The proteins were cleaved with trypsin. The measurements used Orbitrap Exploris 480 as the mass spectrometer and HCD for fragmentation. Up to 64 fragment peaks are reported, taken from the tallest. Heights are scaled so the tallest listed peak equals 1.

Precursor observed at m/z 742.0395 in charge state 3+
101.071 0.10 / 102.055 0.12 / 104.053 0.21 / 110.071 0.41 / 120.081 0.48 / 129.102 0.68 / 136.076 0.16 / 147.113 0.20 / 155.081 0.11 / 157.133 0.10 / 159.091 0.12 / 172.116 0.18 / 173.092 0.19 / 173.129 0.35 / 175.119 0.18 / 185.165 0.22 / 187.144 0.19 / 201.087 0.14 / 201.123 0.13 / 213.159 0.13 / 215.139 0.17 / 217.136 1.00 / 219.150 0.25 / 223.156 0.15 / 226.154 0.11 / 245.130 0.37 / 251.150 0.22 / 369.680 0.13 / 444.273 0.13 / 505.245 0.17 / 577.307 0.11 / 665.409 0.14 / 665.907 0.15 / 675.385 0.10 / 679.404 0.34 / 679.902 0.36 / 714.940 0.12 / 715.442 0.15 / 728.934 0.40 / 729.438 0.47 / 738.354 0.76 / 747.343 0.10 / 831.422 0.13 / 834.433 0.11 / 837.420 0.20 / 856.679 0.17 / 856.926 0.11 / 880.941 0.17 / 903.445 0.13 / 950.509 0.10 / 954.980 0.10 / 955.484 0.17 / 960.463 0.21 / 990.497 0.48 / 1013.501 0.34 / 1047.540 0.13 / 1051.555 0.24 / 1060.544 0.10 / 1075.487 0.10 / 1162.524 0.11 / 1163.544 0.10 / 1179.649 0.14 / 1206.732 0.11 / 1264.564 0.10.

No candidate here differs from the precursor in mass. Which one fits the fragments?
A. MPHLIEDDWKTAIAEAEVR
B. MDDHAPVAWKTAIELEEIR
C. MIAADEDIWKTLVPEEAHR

Candidate C. The b and y ion matches total 1 for A, 1 for B and 11 for C.

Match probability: 99%
Fragment assignments: 102.055 (imm E); 104.053 (imm M); 110.071 (imm H); 159.091 (imm W); 175.119 (y1+); 217.136 (a2+); 245.130 (b2+); 369.680 (y6++); 738.354 (y6+); 837.420 (y7+); 856.926 (b15++); 950.509 (y8+); 954.980 (y16++); 955.484 (y16++ isotope); 990.497 (y17++); 1051.555 (y9+); 1179.649 (y10+)